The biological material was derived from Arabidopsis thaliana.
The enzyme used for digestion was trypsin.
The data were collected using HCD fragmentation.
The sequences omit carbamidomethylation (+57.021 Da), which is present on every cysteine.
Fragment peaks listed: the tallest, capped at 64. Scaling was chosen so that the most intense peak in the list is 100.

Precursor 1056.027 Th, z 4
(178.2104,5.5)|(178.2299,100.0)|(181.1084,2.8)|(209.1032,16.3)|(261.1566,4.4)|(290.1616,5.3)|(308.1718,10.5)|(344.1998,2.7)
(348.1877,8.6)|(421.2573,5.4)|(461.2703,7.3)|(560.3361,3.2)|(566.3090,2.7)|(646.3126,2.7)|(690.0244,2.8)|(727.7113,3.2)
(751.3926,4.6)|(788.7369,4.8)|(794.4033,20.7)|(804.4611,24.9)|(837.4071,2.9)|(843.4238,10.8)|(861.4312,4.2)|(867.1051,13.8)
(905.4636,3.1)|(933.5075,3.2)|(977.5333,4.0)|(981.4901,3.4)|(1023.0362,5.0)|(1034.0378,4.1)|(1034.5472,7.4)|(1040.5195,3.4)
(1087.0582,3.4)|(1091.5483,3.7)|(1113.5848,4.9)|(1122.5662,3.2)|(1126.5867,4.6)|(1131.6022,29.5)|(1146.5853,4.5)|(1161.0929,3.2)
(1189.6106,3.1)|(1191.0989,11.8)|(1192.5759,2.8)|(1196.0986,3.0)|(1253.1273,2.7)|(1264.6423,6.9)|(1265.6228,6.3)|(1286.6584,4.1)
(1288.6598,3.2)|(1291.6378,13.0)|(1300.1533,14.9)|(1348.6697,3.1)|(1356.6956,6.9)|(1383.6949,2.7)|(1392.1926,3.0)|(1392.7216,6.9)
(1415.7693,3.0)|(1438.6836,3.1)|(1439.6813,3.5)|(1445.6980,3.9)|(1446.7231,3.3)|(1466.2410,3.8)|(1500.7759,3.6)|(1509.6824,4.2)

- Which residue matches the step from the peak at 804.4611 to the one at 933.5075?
  They sit 129.0464 apart, and that matches glutamate (E) (residue mass 129.0426).

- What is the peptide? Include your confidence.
  HAVLGAANSRPDLILTGHQDNAEFALAM(ox)CPTEPFVLSGGK, 99%

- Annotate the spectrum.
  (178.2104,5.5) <?>|(178.2299,100.0) <?>|(181.1084,2.8) <a2>|(209.1032,16.3) <b2>|(261.1566,4.4) <y3>|(290.1616,5.3) <b3-18>|(308.1718,10.5) <b3>|(344.1998,2.7) <internal-PFV>
(348.1877,8.6) <y4>|(421.2573,5.4) <b4>|(461.2703,7.3) <y5>|(560.3361,3.2) <y6>|(566.3090,2.7) <y11(2+)>|(646.3126,2.7) <y12(2+)>|(690.0244,2.8) <?>|(727.7113,3.2) <b21(3+)>
(751.3926,4.6) <b22(3+)>|(788.7369,4.8) <?>|(794.4033,20.7) <b23(3+)>|(804.4611,24.9) <y8>|(837.4071,2.9) <?>|(843.4238,10.8) <b24(3+)>|(861.4312,4.2) <?>|(867.1051,13.8) <b25(3+)>
(905.4636,3.1) <?>|(933.5075,3.2) <y9>|(977.5333,4.0) <b10>|(981.4901,3.4) <?>|(1023.0362,5.0) <?>|(1034.0378,4.1) <b20(2+)>|(1034.5472,7.4) <y10>|(1040.5195,3.4) <?>
(1087.0582,3.4) <?>|(1091.5483,3.7) <?>|(1113.5848,4.9) <y11-18>|(1122.5662,3.2) <?>|(1126.5867,4.6) <b22(2+)>|(1131.6022,29.5) <y11>|(1146.5853,4.5) <?>|(1161.0929,3.2) <?>
(1189.6106,3.1) <b12>|(1191.0989,11.8) <b23(2+)>|(1192.5759,2.8) <?>|(1196.0986,3.0) <?>|(1253.1273,2.7) <?>|(1264.6423,6.9) <b24(2+)>|(1265.6228,6.3) <?>|(1286.6584,4.1) <?>
(1288.6598,3.2) <?>|(1291.6378,13.0) <y12>|(1300.1533,14.9) <b25(2+)>|(1348.6697,3.1) <?>|(1356.6956,6.9) <b26(2+)>|(1383.6949,2.7) <b27-17(2+)>|(1392.1926,3.0) <b27(2+)>|(1392.7216,6.9) <?>
(1415.7693,3.0) <b14>|(1438.6836,3.1) <y13>|(1439.6813,3.5) <y13 13C>|(1445.6980,3.9) <?>|(1446.7231,3.3) <?>|(1466.2410,3.8) <?>|(1500.7759,3.6) <?>|(1509.6824,4.2) <y14>

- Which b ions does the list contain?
  b2, b3, b4, b10, b12, b14, b20, b21, b22, b23, b24, b25, b26 and b27.